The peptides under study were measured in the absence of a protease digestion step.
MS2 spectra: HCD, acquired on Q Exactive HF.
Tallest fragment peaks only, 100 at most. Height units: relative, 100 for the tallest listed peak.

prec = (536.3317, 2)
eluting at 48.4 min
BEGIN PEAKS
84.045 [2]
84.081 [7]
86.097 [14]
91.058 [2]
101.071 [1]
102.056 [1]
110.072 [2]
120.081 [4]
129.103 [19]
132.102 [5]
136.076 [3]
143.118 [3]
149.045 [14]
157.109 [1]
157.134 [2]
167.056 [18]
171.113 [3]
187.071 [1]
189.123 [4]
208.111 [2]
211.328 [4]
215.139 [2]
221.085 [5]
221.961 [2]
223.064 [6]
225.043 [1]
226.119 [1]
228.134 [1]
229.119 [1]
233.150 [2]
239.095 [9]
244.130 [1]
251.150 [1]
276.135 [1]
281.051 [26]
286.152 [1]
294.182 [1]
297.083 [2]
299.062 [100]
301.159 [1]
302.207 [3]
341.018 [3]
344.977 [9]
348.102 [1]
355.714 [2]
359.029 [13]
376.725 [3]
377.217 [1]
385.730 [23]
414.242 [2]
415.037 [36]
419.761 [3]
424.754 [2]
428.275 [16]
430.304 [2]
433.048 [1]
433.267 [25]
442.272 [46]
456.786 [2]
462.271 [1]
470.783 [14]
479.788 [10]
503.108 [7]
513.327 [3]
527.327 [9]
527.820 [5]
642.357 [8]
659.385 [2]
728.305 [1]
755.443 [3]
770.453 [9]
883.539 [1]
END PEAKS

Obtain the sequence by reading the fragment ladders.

Precursor m/z 536.3317 at 2+ works out to 1070.649 Da neutral mass.

y series | from C-terminus | start H2O + H+ (19.018):
y1 132.102: +113.084 = L/I
y2 189.123: +57.021 = G
y3 302.207: +113.084 = L/I
y4 430.304: +128.097 = K
Mass difference, last y ion to MH+: 641.35 = residues left unassigned

b series | from N-terminus | start H+ (1.007):
b2 286.152: +285.145 = a gap that may be E + R, or V + W (this step gives no order)
b3 414.242: +128.090 = K
b4 527.327: +113.085 = L/I
b5 642.357: +115.030 = D
b6 770.453: +128.096 = K
b7 883.539: +113.086 = L/I
What is left from the last b ion to MH+ less water: 170.11 = a gap that may be A + V, or G + L/I (this step gives no order)

Partial sequence: [gap 285.145]KLDKLGL. L stands for leucine or isoleucine, which have the same mass.

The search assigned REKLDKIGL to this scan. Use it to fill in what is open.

Gap 285.145 -> RE (285.144)
The peptide's calculated mass is 1070.645 Da.

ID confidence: secure, 98%
Fragment matches: y1+ +L (132.102); y2+ +G (189.123); y3+ +I (302.207); y4+ +K (430.304); b2+ +RE (286.152); b3+ +K (414.242); b4+ +L (527.327); b5+ +D (642.357); b6+ +K (770.453); b6++ (385.730); b7+ +I (883.539); b7++ (442.272); b8++ +G (470.783); y2-H2O+ (171.113); b6-H2O++ (376.725); b6-NH3++ (377.217); b7-H2O++ (433.267); b8-NH3++ (462.271); parent-NH3++ (527.820); imm(E-H2O) (84.045); imm(K-NH3) (84.081); imm(L/I) (86.097); imm(E) (102.056)